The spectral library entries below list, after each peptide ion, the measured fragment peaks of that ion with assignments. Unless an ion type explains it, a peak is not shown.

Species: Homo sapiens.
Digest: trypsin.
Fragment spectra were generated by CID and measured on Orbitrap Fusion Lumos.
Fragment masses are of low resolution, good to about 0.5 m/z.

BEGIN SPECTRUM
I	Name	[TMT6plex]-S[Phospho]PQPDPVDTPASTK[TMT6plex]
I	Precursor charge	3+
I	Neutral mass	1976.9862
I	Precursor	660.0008
* ion 366.9: 77 <y5 2+>
* ion 376.3: 36 <y1>
* ion 397.2: 15 <b1>
* ion 417.3: 20 <y6 2+ or b6-H3PO4 2+>
* ion 477.3: 33 <y2>
* ion 564.1: 79 <y3 or b8-H2O 2+>
* ion 573.1: 32 <y9 2+ or b8 2+>
* ion 574.9: 29 <b9-H3PO4 2+>
* ion 614.7: 19 <b9-H2O 2+>
* ion 635.4: 45 <y4>
* ion 670.0: 16 <y11-H2O 2+>
* ion 698.9: 20 <b11-H2O 2+>
* ion 707.8: 39 <b11 2+>
* ion 732.5: 100 <y5>
* ion 751.4: 17 <b12 2+>
* ion 792.9: 23 <b13-H2O 2+>
* ion 834.2: 73 <b5>
* ion 1030.4: 49 <b7>
* ion 1145.4: 15 <b8>
* ion 1228.5: 25 <b9-H2O>
* ion 1246.5: 27 <b9>
END SPECTRUM
Reliability: 0.99